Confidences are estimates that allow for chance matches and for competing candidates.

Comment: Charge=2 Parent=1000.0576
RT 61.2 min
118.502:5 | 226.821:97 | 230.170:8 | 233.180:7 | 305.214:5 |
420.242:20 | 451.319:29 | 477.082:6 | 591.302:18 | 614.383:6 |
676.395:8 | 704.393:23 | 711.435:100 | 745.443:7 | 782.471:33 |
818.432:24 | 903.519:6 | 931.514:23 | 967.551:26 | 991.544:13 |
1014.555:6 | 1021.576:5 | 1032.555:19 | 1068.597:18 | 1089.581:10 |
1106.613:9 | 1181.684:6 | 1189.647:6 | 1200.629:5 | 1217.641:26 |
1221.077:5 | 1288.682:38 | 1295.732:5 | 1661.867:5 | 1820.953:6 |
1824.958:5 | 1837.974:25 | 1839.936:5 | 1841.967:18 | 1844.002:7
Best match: (tmtpro)-DGNLNLTGQAPYK(tmtpro), probability 99%
Intensity explained: 68%
Backbone bonds with an ion: 11 of 12
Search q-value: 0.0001
Precursor neutral mass: 1998.101 Da
Order not shown by the fragments: G2-N3
Peaks accounted for: 451.319 [y1] | 614.383 [y2] | 711.435 [y3] | 782.471 [y4] | 967.551 [y6] | 1068.597 [y7] | 1181.684 [y8] | 1295.732 [y9] | 420.242 [b1] | 591.302 [b3] | 704.393 [b4] | 818.432 [b5] | 931.514 [b6] | 1032.555 [b7] | 1089.581 [b8] | 1217.641 [b9] | 1288.682 [b10] | 1014.555 [b7-H2O] | 1200.629 [b9-NH3] | 676.395 [a4] | 903.519 [a6] | 1189.647 [a9] | 991.544 [precursor-NH3++] | 305.214 [intact tag]

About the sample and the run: Digest: trypsin. Note that the instrument was Orbitrap Fusion Lumos.